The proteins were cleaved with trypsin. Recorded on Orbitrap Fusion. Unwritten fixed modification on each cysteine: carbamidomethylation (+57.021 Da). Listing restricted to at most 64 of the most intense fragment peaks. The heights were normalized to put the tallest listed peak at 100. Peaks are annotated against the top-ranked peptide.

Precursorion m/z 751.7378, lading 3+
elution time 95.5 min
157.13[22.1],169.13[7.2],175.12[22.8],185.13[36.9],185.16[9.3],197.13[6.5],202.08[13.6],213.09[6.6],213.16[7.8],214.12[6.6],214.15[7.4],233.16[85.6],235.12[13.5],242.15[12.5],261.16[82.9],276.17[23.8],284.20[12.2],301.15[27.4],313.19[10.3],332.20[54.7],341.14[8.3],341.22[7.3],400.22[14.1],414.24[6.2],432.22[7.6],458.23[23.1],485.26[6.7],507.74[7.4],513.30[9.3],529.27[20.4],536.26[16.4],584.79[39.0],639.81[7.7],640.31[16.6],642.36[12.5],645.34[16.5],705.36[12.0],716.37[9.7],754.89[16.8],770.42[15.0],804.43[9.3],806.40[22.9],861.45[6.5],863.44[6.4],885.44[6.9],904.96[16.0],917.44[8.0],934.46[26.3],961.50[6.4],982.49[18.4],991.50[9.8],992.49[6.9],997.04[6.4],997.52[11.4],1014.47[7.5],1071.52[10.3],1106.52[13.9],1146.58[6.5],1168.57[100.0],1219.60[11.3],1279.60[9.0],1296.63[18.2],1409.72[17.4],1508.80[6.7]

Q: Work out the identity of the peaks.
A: 1168.57 y11; 233.16 a2; 261.16 b2; 332.20 b3; 584.79 y11^2; 185.13 int(LA); 301.15 int(SNV); 934.46 y9; 276.17 y2; 806.40 y8; 175.12 y1; 157.13 int(LA-28); 1296.63 y12; 1409.72 y13; 754.89 y14^2; 640.31 y12-17^2; 536.26 y10^2; 904.96 y17^2; 400.22 int(SNVV); 202.08 int(SN); 235.12 int(PH); 705.36 y13^2; 313.19 int(NVV); 1071.52 y10; 185.16 int(VL-28); 804.43 y15^2; 1279.60 y12-17; 917.44 y9-17; 213.16 int(VL); 639.81 y12-18^2; 341.22 int(VLQ); 214.12 int(NV); 861.45 y16^2

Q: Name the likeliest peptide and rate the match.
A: FLALSNVVLQPHQGSGTVETR
Assignment confidence: confident
Likely also present: GALNDTTLAPMLER, 2+, precursor 751.39. Ions: 242.15 b3; 645.34 y5; 716.37 y6; 1146.58 y10